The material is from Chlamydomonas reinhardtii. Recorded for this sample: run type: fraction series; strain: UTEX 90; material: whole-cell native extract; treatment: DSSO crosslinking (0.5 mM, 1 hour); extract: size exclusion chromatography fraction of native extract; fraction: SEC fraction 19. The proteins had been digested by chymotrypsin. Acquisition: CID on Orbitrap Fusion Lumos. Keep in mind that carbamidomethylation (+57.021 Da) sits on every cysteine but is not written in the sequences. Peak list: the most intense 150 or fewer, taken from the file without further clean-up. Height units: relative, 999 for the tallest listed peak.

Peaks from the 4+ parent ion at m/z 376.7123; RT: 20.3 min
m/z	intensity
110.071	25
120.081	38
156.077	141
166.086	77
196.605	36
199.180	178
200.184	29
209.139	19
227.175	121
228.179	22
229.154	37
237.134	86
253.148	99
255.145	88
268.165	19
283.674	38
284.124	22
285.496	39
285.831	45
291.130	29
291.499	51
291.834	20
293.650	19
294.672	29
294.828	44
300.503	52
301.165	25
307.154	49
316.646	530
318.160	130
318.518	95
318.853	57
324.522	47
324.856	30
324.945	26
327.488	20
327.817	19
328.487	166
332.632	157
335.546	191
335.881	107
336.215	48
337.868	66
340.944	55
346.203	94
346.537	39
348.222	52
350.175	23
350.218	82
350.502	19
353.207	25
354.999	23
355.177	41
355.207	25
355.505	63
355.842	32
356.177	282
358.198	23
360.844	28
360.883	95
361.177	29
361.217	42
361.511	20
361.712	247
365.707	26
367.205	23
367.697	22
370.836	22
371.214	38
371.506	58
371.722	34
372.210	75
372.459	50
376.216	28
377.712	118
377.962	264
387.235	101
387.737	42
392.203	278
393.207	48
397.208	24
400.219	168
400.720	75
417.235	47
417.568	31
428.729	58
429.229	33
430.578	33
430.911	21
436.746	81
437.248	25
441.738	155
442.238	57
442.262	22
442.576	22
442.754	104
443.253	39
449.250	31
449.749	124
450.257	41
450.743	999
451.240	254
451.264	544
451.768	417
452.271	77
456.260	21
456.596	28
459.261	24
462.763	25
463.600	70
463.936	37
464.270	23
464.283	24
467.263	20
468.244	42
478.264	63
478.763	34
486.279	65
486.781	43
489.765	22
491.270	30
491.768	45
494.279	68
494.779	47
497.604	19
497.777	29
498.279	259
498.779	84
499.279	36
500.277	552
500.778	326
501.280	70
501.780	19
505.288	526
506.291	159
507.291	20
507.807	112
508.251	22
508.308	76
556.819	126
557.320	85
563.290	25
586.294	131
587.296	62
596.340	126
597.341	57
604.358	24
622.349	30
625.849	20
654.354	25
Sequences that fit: {"RQRFPNTVIHVH": "very high"}
Mods: none | Monoisotopic mass: 1502.8219 Da | Bonds covered: 7 of 11 | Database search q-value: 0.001 | From protein: Uncharacterized protein (CHLRE_06g258700v5, A0A2K3DMK8) | Protein positions: 491-502 | Taxon: Chlamydomonas reinhardtii | Order not shown by the fragments: R1-F4, P5-N6
Peak labels:
110.071 imm H
120.081 imm F
156.077 y1
196.605 y3^2+
237.134 y2-H2O
253.148 y4^2+
255.145 y2
294.672 b4^2+
350.218 int(VIH)
353.207 y6^2+
372.210 precursor-H2O^4+
372.459 precursor-NH3^4+
392.203 y3
393.207 y3 isotope
400.219 b6^2+
400.720 b6^2+ isotope
417.235 b10^3+
417.568 b10^3+ isotope
441.738 b7-H2O^2+
442.238 b7-H2O^2+ isotope
449.749 y8-H2O^2+
450.257 b11^3+
450.743 b7^2+
451.240 b7^2+ isotope
451.264 int(TVIH)
452.271 int(TVIH) isotope
491.270 b8-H2O^2+
491.768 b8-NH3^2+
500.277 b8^2+
500.778 b8^2+ isotope
501.280 b8^2+ 2nd isotope
501.780 b8^2+ 3rd isotope
505.288 y4
506.291 y4 isotope
507.291 y4 2nd isotope
556.819 b9^2+
557.320 b9^2+ isotope
604.358 y5